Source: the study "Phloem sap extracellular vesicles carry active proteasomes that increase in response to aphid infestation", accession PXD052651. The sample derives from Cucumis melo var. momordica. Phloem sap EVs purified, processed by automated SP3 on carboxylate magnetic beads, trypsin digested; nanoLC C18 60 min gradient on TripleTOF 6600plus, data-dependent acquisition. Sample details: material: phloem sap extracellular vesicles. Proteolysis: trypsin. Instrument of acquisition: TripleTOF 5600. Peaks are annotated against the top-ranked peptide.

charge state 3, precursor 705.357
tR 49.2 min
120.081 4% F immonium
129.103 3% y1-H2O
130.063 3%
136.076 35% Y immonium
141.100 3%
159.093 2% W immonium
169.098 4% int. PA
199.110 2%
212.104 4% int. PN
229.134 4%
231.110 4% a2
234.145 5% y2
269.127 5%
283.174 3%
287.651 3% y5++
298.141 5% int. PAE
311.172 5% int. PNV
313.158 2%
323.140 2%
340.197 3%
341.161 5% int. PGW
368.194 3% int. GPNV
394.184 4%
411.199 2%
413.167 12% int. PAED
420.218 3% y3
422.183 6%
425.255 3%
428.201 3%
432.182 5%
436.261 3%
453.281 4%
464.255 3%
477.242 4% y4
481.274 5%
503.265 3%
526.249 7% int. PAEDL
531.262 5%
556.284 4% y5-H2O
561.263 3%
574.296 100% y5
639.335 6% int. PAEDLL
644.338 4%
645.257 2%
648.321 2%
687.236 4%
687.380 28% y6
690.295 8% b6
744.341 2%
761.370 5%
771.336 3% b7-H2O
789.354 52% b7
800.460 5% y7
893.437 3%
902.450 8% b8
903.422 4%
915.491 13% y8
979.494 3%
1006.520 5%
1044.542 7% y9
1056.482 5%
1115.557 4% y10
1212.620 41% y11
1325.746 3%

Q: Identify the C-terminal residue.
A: Lysine [K].

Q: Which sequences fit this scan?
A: [Gln->pyro-Glu]-QFYGPNVLPAEDLLPGWSK, probability 0.99